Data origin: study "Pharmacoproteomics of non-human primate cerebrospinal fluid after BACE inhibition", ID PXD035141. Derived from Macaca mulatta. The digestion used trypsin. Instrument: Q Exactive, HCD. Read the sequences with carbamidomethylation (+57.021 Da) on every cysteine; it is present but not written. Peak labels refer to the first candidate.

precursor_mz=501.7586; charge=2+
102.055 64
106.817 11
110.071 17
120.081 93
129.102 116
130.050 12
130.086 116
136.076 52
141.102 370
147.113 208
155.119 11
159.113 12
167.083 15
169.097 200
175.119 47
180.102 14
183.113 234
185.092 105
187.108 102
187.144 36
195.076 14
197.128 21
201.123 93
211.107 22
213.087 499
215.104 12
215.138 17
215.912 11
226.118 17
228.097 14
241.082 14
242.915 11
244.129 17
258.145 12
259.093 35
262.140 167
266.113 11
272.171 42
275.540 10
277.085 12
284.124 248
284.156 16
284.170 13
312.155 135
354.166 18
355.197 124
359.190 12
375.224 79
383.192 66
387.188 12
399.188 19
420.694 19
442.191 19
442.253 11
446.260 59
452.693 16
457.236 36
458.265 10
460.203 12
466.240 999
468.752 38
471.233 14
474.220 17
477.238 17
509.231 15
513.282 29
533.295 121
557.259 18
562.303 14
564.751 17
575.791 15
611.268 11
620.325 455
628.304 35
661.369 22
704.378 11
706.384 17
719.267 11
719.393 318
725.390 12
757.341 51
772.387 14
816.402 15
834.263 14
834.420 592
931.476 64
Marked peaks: y1-H2O = 129.10, y1-NH3 = 130.09, a2 = 141.10, y1 = 147.11, internal-VS-CO = 159.11, b2 = 169.10, internal-PD-CO = 185.09, internal-VS = 187.11, internal-PD = 213.09, internal-DV = 215.10, y2-H2O = 244.13, y5-H2O++ = 258.15, y2 = 262.14, b3-H2O = 266.11, b3 = 284.12, internal-PDV = 312.16, a4 = 355.20, internal-SSAL = 359.19, y3 = 375.22, b4 = 383.19, internal-SALD = 387.19, internal-PDVS = 399.19, y4 = 446.26, y9-H2O++ = 457.24, y9++ = 466.24, y5 = 533.30, b6 = 557.26, y6 = 620.33, y7 = 719.39, y8-H2O = 816.40, y8 = 834.42, y9 = 931.48
Likeliest peptide: APDVSSALDK
Probability: 99%
Modifications: none
Molecular formula: C42H71N11O17
Calculated mass: 1001.5029 Da
Precursor error: -0.3 ppm
Matched intensity: 79%
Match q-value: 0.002
Precursor neutral mass: 1001.503 Da